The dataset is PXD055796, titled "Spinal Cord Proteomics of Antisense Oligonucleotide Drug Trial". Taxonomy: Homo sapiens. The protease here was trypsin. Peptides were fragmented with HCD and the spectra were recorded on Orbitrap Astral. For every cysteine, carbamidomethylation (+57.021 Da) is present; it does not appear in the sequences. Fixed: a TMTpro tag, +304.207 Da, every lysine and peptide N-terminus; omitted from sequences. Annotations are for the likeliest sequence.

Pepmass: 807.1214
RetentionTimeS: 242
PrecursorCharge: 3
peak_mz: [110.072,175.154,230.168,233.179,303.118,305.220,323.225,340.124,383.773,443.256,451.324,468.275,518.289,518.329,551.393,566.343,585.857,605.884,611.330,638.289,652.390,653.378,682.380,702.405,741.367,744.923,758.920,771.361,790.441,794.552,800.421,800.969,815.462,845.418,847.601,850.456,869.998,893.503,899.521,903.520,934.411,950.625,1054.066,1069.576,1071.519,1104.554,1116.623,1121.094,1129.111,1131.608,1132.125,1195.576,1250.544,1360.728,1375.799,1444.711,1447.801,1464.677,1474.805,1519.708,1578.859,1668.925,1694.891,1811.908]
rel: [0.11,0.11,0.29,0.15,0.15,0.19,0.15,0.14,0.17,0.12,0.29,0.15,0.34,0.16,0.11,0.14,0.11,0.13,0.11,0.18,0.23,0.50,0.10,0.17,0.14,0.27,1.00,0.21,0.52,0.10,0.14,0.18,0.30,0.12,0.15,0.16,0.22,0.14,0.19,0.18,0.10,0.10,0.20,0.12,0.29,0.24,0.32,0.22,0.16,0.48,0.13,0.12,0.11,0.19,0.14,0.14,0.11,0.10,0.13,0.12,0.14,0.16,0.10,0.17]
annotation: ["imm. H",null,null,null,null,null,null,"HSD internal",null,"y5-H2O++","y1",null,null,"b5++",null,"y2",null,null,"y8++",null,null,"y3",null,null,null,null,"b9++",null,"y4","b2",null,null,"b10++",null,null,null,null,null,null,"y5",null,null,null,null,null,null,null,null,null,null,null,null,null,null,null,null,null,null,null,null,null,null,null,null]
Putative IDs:
  KGPSGYGFNLHSDK: 99%
Modifications: only the fixed ones
Formula: C91[13C]21H174N22[15N]6O30
Calculated mass: 2418.3477 Da
Precursor mass error: -2.2 ppm
Matched intensity: 30%
Bond coverage: 8 of 13
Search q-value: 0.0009
Protein match: Na(+)/H(+) exchange regulatory cofactor NHE-RF1 (NHERF1, O14745)
Organism: Homo sapiens
Neutral mass: 2418.342 Da